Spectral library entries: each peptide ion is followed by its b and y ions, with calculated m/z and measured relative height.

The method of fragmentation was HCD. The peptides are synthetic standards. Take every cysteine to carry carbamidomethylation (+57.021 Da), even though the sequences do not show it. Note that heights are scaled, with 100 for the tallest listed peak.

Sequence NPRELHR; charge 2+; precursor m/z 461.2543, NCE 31
175.119 100 y1
212.103 2 b2
312.178 8 y2
355.706 14 y5^2+
368.204 5 b3
374.198 11 b6^2+
404.233 13 y6^2+
425.262 14 y3
497.247 9 b4
554.305 18 y4
610.331 18 b5
747.390 55 b6

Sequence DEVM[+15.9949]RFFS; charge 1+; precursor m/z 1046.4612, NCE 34
245.077 100 b2
253.118 5 y2
344.145 80 b3
400.187 8 y3
491.181 10 b4
556.288 43 y4
647.282 18 b5
802.392 22 y6
931.434 38 y7
941.419 15 b7

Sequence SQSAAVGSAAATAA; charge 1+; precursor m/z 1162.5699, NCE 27
445.204 84 b5
544.273 91 b6
601.294 82 b7
688.326 93 b8
759.363 100 b9
830.400 86 b10
901.437 70 b11

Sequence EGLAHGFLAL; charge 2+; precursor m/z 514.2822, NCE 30
132.102 100 y1
187.071 4 b2
203.139 73 y2
300.155 1 b3
316.223 2 y3
356.674 3 b7^2+
413.216 5 b8^2+
448.735 2 b9^2+
508.251 11 b5
565.273 8 b6
657.372 1 y6
712.341 42 b7
728.409 3 y7
825.425 66 b8
841.493 2 y8
896.462 52 b9
898.515 2 y9